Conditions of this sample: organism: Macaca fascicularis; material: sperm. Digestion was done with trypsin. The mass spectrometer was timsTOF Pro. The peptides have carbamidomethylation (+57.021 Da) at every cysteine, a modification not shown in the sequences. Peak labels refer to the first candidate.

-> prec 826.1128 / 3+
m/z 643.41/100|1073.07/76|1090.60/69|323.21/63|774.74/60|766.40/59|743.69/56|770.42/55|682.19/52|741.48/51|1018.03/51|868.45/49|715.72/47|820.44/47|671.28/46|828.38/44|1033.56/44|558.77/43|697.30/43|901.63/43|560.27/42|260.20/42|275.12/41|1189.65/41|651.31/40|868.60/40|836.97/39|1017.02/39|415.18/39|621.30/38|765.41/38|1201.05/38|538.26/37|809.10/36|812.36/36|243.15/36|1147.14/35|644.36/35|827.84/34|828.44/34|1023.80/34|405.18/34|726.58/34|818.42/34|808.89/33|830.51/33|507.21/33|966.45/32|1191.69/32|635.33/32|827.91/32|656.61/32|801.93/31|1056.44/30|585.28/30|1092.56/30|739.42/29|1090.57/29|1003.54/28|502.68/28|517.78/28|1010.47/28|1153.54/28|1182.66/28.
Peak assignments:
- y2, 260.20
- b12²⁺, 644.36
- y20³⁺, 715.72
- parent-NH3³⁺, 820.44
- b9, 1003.54
- y9, 1033.56
- y20²⁺, 1073.07
- y10, 1090.60
- y11, 1189.65
Proposed sequence: ALFVDKDTIVNAVGASHDIHLLK
Reliability: 0.90
Cleavages seen: 6 of 22
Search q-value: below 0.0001
Observed mass: 2475.317 Da